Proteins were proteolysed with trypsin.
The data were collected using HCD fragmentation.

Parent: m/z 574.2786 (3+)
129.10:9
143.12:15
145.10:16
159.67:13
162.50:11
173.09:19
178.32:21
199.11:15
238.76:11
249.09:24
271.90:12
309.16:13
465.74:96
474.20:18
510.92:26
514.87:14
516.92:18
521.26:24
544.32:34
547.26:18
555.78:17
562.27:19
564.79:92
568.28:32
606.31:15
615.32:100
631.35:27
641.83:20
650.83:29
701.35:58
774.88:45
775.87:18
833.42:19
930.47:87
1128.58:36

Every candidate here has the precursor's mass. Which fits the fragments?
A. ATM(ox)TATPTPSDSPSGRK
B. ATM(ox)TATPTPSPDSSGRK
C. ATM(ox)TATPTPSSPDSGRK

Option: A; peptide: ATM(ox)TATPTPSDSPSGRK. The matched b and y ions number 12 for A, 10 for B and 10 for C.

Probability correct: 99%
Explained peaks: 129.10 = y1-18 | 145.10 = a2 | 173.09 = b2 | 199.11 = internal-TP | 249.09 = internal-TM(ox) | 465.74 = y9^2 | 474.20 = b5-18 | 516.92 = y15^3 | 544.32 = y5 | 555.78 = y11-18^2 | 564.79 = y11^2 | 568.28 = p-18^3 | 606.31 = y12-18^2 | 615.32 = y12^2 | 631.35 = y6 | 641.83 = y13-18^2 | 650.83 = y13^2 | 701.35 = y14^2 | 774.88 = y15^2 | 833.42 = y8 | 930.47 = y9 | 1128.58 = y11